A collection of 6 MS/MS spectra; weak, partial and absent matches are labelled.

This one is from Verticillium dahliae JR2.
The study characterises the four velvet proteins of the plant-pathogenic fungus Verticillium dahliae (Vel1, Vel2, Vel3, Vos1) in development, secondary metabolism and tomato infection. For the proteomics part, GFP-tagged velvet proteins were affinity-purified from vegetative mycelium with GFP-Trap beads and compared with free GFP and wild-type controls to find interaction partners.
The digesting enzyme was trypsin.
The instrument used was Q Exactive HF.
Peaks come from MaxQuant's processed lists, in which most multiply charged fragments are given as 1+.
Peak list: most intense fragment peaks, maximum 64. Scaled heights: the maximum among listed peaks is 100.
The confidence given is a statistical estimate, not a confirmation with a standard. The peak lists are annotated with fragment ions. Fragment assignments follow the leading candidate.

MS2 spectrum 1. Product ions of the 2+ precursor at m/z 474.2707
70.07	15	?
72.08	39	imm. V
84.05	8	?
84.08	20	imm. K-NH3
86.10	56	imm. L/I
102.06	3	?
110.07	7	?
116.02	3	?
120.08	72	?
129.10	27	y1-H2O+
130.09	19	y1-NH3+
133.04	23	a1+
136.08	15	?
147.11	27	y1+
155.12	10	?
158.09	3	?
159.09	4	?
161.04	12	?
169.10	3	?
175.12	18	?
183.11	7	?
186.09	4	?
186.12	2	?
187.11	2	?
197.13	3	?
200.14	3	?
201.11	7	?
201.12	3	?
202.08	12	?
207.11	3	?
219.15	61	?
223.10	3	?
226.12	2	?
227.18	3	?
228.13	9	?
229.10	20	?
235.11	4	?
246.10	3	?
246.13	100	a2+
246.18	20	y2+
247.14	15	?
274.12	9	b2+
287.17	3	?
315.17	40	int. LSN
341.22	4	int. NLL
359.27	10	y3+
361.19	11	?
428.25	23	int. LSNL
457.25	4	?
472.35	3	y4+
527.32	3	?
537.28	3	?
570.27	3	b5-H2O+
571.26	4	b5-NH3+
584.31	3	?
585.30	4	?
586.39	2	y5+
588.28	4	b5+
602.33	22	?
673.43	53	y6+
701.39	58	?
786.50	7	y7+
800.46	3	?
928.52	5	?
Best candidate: C(cam)LSNLLVK via the M+1 peak
Reliability: 90%
Also possible: n/a
Backbone bonds with an ion: 7 of 7; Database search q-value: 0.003; Observed mass: 946.527 Da (M+1 peak)

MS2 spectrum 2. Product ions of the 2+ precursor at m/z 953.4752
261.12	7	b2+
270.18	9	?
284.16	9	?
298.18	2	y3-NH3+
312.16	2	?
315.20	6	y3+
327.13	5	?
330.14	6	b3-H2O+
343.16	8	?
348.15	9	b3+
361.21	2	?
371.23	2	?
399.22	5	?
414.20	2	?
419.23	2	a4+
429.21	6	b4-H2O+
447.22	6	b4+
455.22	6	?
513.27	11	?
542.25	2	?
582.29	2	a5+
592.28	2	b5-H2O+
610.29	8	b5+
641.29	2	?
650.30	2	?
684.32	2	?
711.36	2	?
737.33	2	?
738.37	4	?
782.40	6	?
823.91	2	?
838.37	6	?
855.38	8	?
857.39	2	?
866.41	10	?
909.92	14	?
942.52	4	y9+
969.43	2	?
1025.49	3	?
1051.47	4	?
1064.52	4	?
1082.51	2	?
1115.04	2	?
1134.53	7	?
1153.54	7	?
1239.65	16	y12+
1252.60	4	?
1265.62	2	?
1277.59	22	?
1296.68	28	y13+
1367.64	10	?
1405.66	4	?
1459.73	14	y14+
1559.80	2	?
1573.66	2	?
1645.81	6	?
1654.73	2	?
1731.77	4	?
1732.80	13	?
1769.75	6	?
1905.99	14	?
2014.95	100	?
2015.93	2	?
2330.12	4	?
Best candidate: PYSVYGPEAGELTLNPAK
Reliability: 90%
Also possible: n/a
Error: -8.5 ppm; Backbone bonds with an ion: 7 of 17; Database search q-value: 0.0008; Observed mass: 1904.936 Da

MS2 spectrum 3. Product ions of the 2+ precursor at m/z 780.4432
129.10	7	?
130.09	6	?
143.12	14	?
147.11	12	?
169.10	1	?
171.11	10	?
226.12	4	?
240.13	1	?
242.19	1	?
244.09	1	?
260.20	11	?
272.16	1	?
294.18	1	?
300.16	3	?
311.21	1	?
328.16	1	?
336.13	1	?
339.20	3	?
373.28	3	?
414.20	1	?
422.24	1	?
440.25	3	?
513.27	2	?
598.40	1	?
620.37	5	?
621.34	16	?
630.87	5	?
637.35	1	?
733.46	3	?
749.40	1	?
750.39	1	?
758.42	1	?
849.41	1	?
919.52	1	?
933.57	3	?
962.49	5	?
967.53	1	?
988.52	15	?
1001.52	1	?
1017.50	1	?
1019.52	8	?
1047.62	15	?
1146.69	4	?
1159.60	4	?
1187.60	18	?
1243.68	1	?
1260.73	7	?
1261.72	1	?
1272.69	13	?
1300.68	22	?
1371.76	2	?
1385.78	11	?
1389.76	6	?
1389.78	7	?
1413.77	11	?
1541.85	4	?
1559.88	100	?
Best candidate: unassigned
Observed mass: 1558.872 Da

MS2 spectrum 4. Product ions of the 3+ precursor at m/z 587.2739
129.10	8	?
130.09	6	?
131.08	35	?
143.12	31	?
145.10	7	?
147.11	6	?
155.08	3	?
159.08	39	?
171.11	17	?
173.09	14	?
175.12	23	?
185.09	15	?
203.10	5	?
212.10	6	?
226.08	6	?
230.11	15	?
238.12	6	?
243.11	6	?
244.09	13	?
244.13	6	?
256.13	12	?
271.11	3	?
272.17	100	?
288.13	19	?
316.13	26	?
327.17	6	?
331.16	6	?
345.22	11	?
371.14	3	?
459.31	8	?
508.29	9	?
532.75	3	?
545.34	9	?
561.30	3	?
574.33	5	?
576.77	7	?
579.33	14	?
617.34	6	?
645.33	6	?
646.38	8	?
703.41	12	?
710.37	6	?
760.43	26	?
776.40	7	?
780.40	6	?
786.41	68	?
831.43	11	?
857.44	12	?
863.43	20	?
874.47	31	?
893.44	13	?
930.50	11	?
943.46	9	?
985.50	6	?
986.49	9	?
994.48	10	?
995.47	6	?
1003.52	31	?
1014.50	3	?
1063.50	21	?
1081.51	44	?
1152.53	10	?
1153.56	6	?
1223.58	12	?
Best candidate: unknown
Observed mass: 1758.800 Da

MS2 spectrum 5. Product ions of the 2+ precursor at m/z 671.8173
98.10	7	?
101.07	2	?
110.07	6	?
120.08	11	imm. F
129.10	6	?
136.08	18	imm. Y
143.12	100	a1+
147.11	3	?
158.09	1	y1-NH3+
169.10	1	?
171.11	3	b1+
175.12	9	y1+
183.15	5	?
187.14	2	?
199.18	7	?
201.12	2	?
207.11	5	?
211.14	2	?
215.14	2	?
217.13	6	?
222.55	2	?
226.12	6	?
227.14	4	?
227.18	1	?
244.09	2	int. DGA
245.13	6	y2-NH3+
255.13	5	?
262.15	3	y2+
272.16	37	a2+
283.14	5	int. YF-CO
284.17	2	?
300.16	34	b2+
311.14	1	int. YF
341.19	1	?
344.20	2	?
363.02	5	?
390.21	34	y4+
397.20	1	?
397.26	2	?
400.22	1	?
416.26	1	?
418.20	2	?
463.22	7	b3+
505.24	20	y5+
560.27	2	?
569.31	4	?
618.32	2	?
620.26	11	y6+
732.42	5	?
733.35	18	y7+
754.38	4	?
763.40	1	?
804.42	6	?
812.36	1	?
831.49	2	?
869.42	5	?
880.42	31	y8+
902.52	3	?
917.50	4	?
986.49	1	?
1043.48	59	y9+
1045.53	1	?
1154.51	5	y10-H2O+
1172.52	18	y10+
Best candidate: (cam)-IEYFLDDGASR
Reliability: 85%
Also possible: another sequence or form (prob. 15%)
Error: -0.0 ppm; Backbone bonds with an ion: 9 of 10; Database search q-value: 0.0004; Observed mass: 1341.620 Da

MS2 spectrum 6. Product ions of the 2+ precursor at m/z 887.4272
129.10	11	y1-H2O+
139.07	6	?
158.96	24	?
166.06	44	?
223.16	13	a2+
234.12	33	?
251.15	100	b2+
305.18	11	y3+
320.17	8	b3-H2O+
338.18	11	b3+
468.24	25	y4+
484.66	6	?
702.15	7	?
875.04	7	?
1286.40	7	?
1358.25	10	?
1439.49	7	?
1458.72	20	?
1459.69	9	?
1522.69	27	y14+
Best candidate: IHSSAM(ox)TDVFTVYSAK via the M+1 peak
Reliability: 90%
Also possible: n/a
Backbone bonds with an ion: 4 of 15; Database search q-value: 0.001; Observed mass: 1772.840 Da (M+1 peak)